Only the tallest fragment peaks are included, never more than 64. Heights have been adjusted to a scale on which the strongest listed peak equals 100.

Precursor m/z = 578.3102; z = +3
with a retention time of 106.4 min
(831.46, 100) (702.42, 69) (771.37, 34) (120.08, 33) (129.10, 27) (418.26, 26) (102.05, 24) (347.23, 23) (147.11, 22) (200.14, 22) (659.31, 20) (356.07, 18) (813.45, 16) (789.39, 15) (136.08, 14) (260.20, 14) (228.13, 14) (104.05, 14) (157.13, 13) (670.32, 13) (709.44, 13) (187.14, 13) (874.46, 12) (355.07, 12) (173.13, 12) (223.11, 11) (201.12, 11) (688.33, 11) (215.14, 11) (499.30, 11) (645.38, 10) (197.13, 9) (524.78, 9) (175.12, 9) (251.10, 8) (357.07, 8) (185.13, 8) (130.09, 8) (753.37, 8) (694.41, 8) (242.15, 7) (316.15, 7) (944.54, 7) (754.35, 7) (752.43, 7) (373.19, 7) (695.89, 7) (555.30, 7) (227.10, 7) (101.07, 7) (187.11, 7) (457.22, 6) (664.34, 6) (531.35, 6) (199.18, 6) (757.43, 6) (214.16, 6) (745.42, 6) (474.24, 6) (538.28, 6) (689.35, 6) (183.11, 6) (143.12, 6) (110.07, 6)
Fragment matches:
  147.11 y1
  260.20 y2
  347.23 y3
  418.26 y4
  531.35 y5
  645.38 y6
  702.42 y7
  831.46 y8
  944.54 y9
  242.15 b2
  373.19 b3
  474.24 b4
  688.33 b6
  789.39 b7
  129.10 y1-H2O
  130.09 y1-NH3
  201.12 y4-NH3²⁺
  813.45 y8-H2O
  457.22 b4-NH3
  555.30 b5-H2O
  670.32 b6-H2O
  771.37 b7-H2O
  101.07 a1
  214.16 a2
  157.13 IA-CO internal
  185.13 IA internal
  187.14 TI-CO internal
  197.13 TI-H2O internal
  200.14 NI-CO internal
  215.14 TI internal
  228.13 NI internal
  316.15 TVD internal
  102.05 immonium E
  104.05 immonium M
Likeliest peptide: QLMTVDTIEGNIASIK
Assignment confidence: 99%
Chemical formula: C74H129N19O26S
Share of listed intensity explained: 67%
Cleavages seen: 13 of 15
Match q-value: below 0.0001

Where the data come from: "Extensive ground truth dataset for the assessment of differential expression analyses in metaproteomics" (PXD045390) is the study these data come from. Proteins were digested with trypsin. Acquired on Orbitrap Exploris 480 with HCD.